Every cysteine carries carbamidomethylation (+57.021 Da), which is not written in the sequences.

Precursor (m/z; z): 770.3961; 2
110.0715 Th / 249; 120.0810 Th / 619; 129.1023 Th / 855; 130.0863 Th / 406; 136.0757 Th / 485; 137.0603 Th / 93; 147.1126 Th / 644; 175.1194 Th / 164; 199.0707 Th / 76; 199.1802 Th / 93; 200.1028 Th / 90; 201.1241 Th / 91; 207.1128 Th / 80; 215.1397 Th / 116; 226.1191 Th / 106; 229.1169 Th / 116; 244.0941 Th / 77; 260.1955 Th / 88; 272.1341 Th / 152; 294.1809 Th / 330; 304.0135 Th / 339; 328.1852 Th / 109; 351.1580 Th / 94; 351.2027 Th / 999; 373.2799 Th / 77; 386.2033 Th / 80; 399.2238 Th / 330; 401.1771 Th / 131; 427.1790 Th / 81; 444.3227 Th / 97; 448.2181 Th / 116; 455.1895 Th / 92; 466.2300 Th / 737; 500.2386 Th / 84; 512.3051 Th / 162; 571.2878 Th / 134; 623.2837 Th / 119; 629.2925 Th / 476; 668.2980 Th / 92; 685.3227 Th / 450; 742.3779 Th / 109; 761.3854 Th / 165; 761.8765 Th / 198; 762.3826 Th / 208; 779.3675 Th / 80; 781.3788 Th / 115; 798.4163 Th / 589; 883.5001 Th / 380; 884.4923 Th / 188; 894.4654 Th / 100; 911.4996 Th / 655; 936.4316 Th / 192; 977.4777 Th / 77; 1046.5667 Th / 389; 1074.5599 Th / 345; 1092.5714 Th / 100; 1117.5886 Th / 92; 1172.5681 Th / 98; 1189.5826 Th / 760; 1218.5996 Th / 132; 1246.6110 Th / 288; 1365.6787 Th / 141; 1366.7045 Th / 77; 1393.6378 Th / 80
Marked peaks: 147.11 (y1); 294.18 (y2); 351.20 (y3); 466.23 (y4); 629.29 (y5); 742.38 (y6); 272.13 (b2); 401.18 (b3); 571.29 (b5); 685.32 (b6); 798.42 (b7); 911.50 (b8); 1074.56 (b9); 1189.58 (b10); 1246.61 (b11); 129.10 (y1-H2O); 130.09 (y1-NH3); 448.22 (y4-H2O); 1365.68 (y12-H2O); 668.30 (b6-NH3); 781.38 (b7-NH3); 894.47 (b8-NH3); 1172.57 (b10-NH3); 883.50 (a8); 1046.57 (a9); 761.39 (p-H2O 2+); 761.88 (p-NH3 2+); 201.12 (int EV-CO); 229.12 (int EV); 120.08 (immonium F); 136.08 (immonium Y); 762.38 (p-NH3 2+ isotope)
Best candidate: RDEVANLIYN[Deamidated]GFK
Probability correct: 0.99
Elemental formula: C69H106N18O22 | Monoisotopic mass: 1538.7729 Da | Precursor mass error: +3.1 ppm | Matched intensity: 74% | Bonds covered: 10 of 12 | Precursor neutral mass: 1538.778 Da | Order not fixed by the main ion series: R1-D2, V4-A5

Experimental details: Biological source: Helicobacter cinaedi CCUG 18818 = ATCC BAA-847. Sample conditions: strain: ATCC BAA-847. The enzyme used for digestion was trypsin. Measurements were performed with Q Exactive HF as the instrument.